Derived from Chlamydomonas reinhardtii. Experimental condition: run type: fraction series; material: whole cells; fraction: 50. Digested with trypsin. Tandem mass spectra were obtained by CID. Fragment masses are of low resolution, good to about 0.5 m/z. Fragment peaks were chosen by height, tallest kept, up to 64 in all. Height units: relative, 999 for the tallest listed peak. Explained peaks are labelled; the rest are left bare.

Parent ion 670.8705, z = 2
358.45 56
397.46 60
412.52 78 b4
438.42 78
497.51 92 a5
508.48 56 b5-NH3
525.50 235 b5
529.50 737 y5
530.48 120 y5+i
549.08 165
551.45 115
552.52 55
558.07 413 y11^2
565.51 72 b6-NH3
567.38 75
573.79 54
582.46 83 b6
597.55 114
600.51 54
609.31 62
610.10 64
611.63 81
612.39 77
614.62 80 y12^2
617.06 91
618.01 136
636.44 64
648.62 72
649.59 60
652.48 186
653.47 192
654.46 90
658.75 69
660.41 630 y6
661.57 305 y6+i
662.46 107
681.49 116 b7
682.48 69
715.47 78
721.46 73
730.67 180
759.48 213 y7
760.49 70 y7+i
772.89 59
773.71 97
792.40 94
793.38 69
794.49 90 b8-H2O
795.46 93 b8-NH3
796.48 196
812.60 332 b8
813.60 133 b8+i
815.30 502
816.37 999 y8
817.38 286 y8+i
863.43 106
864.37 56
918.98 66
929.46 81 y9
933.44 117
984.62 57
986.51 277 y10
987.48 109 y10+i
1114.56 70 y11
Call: ILQGLGVMPGAER (almost certain)
Theoretical neutral mass: 1339.7282 Da | Neutral mass: 1339.726 Da | Residues whose order the peaks leave open: P9-R13